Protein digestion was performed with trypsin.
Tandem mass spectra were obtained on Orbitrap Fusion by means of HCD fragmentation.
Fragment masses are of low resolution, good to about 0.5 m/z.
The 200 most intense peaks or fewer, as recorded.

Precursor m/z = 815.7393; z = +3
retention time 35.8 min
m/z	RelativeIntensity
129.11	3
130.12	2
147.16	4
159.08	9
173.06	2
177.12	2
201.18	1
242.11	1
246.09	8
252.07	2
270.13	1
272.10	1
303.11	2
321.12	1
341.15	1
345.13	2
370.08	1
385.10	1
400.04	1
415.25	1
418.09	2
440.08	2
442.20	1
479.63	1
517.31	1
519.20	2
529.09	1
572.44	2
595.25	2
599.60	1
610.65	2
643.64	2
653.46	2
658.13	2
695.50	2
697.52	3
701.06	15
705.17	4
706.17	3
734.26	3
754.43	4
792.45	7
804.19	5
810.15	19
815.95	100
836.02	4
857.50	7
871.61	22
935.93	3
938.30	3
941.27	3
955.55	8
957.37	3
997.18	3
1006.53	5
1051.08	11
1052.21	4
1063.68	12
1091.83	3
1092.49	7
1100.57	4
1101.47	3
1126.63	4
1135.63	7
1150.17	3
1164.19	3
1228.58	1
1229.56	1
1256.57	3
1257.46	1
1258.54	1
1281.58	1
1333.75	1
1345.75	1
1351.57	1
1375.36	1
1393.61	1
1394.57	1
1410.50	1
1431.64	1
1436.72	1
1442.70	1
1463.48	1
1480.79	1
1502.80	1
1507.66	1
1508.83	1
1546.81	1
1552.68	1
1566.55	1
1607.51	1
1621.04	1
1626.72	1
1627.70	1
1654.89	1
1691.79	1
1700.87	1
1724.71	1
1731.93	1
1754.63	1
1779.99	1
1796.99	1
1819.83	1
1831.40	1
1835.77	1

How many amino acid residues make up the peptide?
Its length is 22 residues.

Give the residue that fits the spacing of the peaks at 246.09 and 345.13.
The separation is 99.04, consistent with valine (V) at residue mass 99.07.

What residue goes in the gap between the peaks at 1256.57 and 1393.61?
The match is histidine (H): gap 137.04, residue mass 137.06.

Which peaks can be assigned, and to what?
y1 147.16 | y2 246.09 | y3 345.13 | y3(2+) 173.06 | y5 517.31 | y9 938.30 | y11(2+) 595.25 | b3 415.25 | b5 529.09 | b9 957.37 | b10(2+) 572.44 | b11 1256.57 | b12 1393.61 | b12(2+) 697.52 | b13 1507.66 | b13(2+) 754.43 | b16(3+) 610.65 | b19(2+) 1051.08 | b19(3+) 701.06 | b20(2+) 1100.57 | b20(3+) 734.26 | b21(2+) 1150.17 | y4-H2O 442.20 | immonium W 159.08 | b11 iso1 1257.46 | b12 iso1 1394.57 | b13 iso1 1508.83

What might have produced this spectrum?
{"REEGGQVSNWLHNHANVGDVVK": 0.99}

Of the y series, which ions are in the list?
y1, y2, y3, y5, y9 and y11.